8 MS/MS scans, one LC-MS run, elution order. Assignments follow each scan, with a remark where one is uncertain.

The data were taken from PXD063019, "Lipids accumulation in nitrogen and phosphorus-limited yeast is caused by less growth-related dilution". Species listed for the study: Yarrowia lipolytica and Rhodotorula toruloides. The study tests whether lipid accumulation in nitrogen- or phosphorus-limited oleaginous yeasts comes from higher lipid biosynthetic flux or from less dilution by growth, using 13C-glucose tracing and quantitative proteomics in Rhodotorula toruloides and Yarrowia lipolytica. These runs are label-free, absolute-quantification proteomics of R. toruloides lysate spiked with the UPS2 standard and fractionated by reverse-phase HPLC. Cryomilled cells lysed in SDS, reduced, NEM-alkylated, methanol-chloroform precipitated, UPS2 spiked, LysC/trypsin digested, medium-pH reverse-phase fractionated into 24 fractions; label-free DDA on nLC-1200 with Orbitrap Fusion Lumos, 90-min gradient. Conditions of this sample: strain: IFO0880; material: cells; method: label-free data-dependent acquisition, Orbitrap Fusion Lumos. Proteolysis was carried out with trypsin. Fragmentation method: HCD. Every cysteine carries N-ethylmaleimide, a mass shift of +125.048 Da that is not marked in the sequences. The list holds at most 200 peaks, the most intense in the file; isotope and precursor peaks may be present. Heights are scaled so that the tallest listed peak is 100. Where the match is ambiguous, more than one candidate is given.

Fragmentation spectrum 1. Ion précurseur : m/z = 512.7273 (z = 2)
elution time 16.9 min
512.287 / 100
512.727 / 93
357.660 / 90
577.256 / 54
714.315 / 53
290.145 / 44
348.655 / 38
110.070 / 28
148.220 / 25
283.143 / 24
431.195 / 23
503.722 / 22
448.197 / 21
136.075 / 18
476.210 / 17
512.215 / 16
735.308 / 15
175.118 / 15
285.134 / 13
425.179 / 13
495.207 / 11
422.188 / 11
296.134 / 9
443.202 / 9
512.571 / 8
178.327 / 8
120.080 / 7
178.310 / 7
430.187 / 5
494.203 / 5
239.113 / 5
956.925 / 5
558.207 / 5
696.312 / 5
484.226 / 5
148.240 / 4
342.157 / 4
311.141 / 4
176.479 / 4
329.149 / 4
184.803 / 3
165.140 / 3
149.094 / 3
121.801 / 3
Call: YFHTADDR
Confidence: highly likely
Other possibilities: none found
Error: -0.9 ppm
Intensity explained: 71%
Annotation: 175.118 y1+, 290.145 y2+, 476.210 y4+, 577.256 y5+, 714.315 y6+, 357.660 y6++, 431.195 y7++, 311.141 b2+, 448.197 b3+, 735.308 b6+, 348.655 y6-H2O++, 422.188 y7-H2O++, 430.187 b3-H2O+, 283.143 a2+, 503.722 p-H2O++, 512.727 p++, 239.113 internal-HT, 285.134 internal-FH, 425.179 internal-HTAD, 110.070 H immonium, 120.080 F immonium, 136.075 Y immonium

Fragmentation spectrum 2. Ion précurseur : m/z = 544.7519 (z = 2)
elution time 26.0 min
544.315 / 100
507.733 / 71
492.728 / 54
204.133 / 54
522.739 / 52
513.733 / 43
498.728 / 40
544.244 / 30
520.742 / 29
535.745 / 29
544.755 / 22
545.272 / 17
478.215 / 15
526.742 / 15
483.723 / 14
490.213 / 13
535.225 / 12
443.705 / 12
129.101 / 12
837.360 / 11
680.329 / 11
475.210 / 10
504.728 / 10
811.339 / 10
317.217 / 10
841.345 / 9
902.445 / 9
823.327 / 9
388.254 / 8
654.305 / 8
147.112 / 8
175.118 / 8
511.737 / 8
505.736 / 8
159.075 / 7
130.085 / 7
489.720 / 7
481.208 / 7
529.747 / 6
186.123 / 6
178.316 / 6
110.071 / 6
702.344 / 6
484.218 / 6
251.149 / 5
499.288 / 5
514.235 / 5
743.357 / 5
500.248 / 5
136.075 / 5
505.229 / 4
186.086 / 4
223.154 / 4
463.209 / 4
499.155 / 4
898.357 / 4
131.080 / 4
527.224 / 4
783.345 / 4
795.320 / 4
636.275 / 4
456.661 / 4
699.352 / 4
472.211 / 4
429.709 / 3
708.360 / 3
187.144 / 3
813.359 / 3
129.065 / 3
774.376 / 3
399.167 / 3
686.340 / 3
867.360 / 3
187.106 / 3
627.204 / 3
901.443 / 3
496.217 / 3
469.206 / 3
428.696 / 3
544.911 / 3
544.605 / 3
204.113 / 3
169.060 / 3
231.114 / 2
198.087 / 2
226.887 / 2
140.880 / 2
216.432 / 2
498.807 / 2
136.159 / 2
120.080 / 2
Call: no reliable match

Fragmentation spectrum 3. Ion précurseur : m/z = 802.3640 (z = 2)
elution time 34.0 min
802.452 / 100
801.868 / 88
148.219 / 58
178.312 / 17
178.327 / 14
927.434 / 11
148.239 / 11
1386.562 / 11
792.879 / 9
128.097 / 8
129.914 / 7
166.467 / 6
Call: YGEQQASSLYGDSAK
Confidence: about even
Other possibilities: none found
Annotation: 927.434 y9+, 1386.562 b13+

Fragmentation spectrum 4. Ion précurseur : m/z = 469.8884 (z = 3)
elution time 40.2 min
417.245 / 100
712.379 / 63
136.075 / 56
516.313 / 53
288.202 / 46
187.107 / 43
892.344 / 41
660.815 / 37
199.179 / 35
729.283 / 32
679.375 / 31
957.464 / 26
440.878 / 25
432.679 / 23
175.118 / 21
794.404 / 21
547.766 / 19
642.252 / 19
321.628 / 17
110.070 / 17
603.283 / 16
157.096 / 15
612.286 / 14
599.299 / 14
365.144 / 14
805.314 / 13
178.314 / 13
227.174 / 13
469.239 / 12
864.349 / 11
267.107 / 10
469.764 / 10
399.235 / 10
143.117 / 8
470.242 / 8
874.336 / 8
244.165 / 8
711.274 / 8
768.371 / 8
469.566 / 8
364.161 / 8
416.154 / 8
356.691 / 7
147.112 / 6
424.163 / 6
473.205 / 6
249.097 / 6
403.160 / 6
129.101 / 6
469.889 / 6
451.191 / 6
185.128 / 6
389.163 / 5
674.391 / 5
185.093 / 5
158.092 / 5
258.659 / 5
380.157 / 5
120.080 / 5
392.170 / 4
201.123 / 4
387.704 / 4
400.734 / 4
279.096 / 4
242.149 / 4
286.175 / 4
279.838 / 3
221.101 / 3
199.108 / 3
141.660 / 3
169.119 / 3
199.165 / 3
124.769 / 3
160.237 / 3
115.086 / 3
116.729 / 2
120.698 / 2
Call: no peptide assigned

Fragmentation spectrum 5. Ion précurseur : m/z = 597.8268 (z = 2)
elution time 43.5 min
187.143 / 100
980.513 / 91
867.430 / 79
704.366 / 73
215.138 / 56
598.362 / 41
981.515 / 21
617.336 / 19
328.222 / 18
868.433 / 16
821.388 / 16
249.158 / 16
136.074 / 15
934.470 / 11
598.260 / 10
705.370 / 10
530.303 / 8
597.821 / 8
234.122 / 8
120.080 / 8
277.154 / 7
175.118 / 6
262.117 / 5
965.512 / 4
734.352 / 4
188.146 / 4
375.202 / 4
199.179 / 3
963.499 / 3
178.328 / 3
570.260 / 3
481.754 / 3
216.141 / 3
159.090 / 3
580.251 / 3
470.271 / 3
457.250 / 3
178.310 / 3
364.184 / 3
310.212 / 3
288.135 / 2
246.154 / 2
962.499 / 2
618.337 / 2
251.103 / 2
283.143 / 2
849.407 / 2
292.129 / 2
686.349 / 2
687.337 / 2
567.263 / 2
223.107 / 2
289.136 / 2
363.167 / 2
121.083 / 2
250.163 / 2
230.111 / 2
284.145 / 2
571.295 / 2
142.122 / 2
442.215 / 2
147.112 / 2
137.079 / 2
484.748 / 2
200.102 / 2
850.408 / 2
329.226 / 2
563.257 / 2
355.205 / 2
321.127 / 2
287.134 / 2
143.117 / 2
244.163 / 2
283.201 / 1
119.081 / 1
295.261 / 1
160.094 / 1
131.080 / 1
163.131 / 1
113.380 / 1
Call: TILYSSGNLAR
Confidence: almost certain
Other possibilities: none found
Error: -1.2 ppm
Intensity explained: 75%
Annotation: 175.118 y1+, 246.154 y2+, 530.303 y5+, 617.336 y6+, 704.366 y7+, 867.430 y8+, 980.513 y9+, 215.138 b2+, 328.222 b3+, 686.349 y7-H2O+, 687.337 y7-NH3+, 962.499 y9-H2O+, 481.754 y9-H2O++, 310.212 b3-H2O+, 187.143 a2+, 223.107 internal-YS-CO, 249.158 internal-LY-CO, 251.103 internal-YS, 277.154 internal-LY, 364.184 internal-LYS, 136.074 Y immonium, 137.079 Y immonium isotope, 188.146 a2+ isotope, 216.141 b2+ isotope, 250.163 internal-LY-CO isotope, 329.226 b3+ isotope, 618.337 y6+ isotope, 705.370 y7+ isotope, 868.433 y8+ isotope, 963.499 y9-H2O+ isotope, 981.515 y9+ isotope

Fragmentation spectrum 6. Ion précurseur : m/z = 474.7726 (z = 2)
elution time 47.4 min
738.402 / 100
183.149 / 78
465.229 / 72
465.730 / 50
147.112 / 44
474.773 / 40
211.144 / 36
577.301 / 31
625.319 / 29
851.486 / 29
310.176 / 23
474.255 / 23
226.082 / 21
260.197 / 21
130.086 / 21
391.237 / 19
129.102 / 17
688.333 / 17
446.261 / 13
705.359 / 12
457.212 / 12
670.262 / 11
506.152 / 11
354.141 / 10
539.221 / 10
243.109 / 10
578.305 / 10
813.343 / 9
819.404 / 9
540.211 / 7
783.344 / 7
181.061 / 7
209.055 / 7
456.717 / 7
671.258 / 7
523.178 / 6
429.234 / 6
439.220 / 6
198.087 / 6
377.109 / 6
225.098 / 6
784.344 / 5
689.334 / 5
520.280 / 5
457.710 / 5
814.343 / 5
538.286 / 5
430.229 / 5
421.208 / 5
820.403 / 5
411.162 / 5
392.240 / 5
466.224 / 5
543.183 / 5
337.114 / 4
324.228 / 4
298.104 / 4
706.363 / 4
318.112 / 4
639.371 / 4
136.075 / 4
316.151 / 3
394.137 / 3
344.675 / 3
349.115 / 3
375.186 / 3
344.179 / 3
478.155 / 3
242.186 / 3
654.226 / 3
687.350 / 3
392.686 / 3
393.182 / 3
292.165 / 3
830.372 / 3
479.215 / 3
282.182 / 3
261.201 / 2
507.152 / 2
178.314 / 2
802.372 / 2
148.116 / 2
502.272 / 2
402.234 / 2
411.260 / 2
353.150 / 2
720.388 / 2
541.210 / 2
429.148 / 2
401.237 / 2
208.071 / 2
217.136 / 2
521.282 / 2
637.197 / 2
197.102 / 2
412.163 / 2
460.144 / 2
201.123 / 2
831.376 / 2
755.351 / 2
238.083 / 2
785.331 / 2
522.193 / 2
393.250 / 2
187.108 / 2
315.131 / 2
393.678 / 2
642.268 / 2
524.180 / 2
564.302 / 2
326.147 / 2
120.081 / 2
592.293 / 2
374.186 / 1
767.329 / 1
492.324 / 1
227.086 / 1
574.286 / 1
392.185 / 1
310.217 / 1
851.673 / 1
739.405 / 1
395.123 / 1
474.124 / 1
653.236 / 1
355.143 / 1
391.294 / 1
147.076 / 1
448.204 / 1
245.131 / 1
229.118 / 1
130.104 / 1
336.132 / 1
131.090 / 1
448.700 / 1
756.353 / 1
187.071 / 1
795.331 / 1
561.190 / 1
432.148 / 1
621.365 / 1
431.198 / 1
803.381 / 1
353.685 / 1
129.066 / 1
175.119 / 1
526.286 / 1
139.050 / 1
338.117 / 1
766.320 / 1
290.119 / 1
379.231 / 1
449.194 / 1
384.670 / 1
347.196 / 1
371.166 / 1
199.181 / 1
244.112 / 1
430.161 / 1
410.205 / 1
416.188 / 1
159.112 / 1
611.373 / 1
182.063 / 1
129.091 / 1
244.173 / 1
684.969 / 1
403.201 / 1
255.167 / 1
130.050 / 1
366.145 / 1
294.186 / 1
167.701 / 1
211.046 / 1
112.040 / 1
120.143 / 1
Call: PIISVEYK
Confidence: highly likely
Other possibilities: none found
Error: -2.2 ppm
Intensity explained: 43%
Annotation: 147.112 y1+, 310.176 y2+, 439.220 y3+, 538.286 y4+, 625.319 y5+, 738.402 y6+, 851.486 y7+, 211.144 b2+, 324.228 b3+, 411.260 b4+, 639.371 b6+, 129.102 y1-H2O+, 130.086 y1-NH3+, 292.165 y2-H2O+, 421.208 y3-H2O+, 520.280 y4-H2O+, 720.388 y6-H2O+, 393.250 b4-H2O+, 621.365 b6-H2O+, 183.149 a2+, 611.373 a6+, 474.773 p++, 159.112 internal-SV-CO, 187.108 internal-SV, 201.123 internal-IS, 229.118 internal-VE, 316.151 internal-SVE, 429.234 internal-ISVE, 479.215 internal-SVEY, 136.075 Y immonium, 130.104 y1-H2O+ isotope, 131.090 y1-NH3+ isotope, 148.116 y1+ isotope, 521.282 y4-H2O+ isotope, 739.405 y6+ isotope

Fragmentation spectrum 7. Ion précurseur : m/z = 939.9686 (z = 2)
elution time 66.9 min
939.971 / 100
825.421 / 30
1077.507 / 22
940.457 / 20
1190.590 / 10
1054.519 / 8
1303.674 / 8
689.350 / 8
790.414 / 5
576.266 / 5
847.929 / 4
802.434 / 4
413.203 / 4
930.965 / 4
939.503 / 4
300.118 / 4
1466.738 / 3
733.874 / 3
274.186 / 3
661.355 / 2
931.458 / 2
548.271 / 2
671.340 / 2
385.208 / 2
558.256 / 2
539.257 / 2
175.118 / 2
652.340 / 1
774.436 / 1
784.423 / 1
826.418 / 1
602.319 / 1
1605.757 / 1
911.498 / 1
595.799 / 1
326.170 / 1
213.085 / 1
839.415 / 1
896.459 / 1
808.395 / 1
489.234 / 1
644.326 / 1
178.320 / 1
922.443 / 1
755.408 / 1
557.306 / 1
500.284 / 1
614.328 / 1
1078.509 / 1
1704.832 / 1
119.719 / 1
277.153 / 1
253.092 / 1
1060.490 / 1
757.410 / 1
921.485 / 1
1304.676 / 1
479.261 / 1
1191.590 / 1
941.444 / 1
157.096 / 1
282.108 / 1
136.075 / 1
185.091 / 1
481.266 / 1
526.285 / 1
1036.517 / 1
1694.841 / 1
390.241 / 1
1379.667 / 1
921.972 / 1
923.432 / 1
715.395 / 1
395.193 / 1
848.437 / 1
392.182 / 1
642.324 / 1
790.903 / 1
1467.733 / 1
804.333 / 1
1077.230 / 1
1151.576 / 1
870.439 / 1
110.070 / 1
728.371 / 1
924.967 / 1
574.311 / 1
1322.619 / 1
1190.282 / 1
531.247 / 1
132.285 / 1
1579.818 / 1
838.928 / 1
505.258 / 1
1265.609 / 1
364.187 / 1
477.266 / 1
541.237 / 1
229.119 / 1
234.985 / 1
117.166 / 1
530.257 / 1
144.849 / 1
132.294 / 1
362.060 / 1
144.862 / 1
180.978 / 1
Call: unknown

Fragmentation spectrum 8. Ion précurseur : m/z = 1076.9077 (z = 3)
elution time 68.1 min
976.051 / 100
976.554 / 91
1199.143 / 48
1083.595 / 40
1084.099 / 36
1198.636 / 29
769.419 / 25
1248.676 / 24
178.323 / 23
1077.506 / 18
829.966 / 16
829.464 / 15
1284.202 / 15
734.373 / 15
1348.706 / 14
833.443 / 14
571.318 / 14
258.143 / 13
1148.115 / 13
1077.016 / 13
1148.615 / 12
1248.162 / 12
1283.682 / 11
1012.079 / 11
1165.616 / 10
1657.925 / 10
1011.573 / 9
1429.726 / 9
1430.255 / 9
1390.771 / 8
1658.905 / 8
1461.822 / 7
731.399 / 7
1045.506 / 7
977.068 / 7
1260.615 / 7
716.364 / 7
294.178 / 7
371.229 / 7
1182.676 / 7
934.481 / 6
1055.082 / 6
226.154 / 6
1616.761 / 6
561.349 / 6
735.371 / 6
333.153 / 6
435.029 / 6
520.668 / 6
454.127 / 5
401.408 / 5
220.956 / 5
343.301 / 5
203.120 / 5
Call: no reliable match